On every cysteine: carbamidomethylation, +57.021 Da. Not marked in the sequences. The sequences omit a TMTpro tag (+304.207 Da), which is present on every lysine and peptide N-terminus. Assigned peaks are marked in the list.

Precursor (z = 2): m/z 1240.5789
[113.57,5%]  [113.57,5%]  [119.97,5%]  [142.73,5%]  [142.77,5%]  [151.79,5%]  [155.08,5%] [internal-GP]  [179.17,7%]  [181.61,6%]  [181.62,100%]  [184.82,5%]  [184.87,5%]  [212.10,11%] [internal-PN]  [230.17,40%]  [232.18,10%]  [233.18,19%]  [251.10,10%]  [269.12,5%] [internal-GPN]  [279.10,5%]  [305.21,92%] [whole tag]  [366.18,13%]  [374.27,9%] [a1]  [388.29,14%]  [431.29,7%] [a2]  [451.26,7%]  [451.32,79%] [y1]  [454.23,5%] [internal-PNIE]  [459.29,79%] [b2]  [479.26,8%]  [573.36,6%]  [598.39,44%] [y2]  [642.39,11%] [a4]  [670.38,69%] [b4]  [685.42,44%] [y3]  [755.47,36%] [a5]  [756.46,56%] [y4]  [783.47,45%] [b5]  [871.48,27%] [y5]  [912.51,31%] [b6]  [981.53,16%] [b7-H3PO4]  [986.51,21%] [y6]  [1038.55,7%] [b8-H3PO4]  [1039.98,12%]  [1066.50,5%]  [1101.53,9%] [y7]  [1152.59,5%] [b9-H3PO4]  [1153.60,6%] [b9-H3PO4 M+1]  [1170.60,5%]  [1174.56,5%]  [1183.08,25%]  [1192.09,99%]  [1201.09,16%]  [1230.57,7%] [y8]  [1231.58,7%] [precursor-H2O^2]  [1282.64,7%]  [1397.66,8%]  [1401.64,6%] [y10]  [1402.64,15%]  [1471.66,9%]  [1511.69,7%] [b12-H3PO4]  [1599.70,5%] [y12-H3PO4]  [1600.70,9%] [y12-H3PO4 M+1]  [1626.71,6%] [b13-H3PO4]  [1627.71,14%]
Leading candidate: PGPNIES(ph)GNEDDDASFK, confident
PTMs: phosphorylation on S7; Molecular formula: C90[13C]14H161N22[15N]4O41P; Calculated monoisotopic mass: 2479.1401 Da; Precursor error: +1.3 ppm; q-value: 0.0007; Protein match: Eukaryotic translation initiation factor 5B (EIF5B, O60841); Location: 208-224; Organism: Homo sapiens; Observed mass: 2479.143 Da

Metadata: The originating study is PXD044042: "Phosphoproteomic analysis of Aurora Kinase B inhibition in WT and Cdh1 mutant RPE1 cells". The biological material was derived from Homo sapiens. Protein digestion was performed with trypsin. Instrument and fragmentation method: Orbitrap Eclipse, HCD.